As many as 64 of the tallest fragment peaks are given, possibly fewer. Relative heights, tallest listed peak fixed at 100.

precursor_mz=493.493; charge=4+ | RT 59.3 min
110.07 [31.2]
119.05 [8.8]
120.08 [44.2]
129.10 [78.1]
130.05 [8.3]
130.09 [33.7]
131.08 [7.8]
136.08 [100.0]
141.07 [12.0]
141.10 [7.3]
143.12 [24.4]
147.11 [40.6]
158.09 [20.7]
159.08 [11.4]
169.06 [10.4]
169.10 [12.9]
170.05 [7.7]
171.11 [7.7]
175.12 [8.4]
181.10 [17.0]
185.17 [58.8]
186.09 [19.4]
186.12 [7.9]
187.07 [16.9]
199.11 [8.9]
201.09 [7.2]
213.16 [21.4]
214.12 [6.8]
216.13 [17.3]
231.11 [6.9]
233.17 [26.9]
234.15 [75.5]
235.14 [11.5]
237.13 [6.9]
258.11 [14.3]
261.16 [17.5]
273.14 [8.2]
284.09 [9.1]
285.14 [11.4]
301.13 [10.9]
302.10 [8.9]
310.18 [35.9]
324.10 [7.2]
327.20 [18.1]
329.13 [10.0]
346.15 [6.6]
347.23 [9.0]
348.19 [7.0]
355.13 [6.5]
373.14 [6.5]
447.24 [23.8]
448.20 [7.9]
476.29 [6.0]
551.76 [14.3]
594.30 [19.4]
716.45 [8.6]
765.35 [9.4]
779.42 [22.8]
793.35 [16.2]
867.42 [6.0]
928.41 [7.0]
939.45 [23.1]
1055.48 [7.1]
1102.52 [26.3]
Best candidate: LVNADGEAVYC(+57.02)K(+57.02)FHYK
How sure: good
Not ruled out: none close
Chemical formula: C89H131N23O26S
Share of listed intensity explained: 69%
Cleavages seen: 9 of 15
From protein: Catalase (Cat, P24270)
Position in protein: 222-237
Organism: Mus musculus
Observed mass: 1969.943 Da
Marked peaks: {"147.11": "y1", "310.18": "y2", "447.24": "y3", "594.30": "y4", "779.42": "y5", "939.45": "y6", "1102.52": "y7", "551.76": "y7++", "213.16": "b2", "327.20": "b3", "129.10": "y1-H2O", "130.09": "y1-NH3", "185.17": "a2", "143.12": "internal AV-CO", "158.09": "internal NA-CO", "159.08": "internal AD-CO", "171.11": "internal AV", "186.09": "internal NA", "186.12": "internal VN-CO", "187.07": "internal AD", "201.09": "internal EA", "214.12": "internal VN", "258.11": "internal GEA", "273.14": "internal HY-CO", "284.09": "internal DGE-H2O", "285.14": "internal FH", "301.13": "internal HY", "302.10": "internal DGE", "324.10": "internal YC(+57.02)", "346.15": "internal C(+57.02)K(+57.02)", "373.14": "internal ADGE", "448.20": "internal FHY", "110.07": "imm H", "120.08": "imm F", "136.08": "imm Y"}

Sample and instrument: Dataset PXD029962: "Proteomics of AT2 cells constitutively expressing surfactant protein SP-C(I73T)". The biological material was derived from Mus musculus. The proteins were cleaved with trypsin. Setup: Q Exactive HF, HCD.